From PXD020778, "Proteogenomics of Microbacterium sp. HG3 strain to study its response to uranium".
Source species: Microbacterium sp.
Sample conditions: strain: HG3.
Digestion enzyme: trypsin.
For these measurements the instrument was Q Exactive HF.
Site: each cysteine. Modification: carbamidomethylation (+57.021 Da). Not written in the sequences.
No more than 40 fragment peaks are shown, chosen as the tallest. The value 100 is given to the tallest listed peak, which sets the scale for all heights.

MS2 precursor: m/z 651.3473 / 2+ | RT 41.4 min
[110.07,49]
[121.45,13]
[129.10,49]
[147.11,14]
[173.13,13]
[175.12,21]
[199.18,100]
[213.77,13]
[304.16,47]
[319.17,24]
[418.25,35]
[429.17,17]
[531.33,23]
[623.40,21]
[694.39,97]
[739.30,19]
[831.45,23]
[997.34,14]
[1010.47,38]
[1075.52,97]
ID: LIDEHYLVGSR [moderate, 70%]; alternatively LLDEHYLVGSR [very low, 30%]
Peak annotations (top candidate): 175.12 y1+ | 319.17 y3+ | 531.33 y5+ | 694.39 y6+ | 831.45 y7+ | 1075.52 y9+ | 199.18 a2+ | 110.07 immonium H